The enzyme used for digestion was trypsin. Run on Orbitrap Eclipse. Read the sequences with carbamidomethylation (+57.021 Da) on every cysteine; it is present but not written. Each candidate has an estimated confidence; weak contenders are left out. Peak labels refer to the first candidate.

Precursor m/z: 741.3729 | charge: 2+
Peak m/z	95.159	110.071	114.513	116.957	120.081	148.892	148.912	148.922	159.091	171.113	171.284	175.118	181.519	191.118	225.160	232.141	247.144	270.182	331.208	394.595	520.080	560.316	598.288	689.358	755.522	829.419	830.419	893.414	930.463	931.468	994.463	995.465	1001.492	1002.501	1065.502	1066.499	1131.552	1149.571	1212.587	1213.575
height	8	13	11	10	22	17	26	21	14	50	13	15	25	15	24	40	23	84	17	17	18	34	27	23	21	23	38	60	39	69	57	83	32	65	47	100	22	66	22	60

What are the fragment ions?
175.118 y1 +R
232.141 y2 +G
331.208 y3 +V
560.316 y5 +TQ
689.358 y6 +E
893.414 y8 +GM(+15.99)
994.463 y9 +T
1065.502 y10 +A
171.113 b2 +GL
270.182 b3 +V
829.419 y8-CH4SO
930.463 y9-CH4SO
120.081 imm. F

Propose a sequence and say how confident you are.
GLVFATGM(+15.99)ETQVGR
How sure: secure

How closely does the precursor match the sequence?
The calculated m/z is 741.3745, so the error is -2.1 ppm.

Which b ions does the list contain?
b2 and b3.

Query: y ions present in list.
y1, y2, y3, y5, y6, y8, y9 and y10.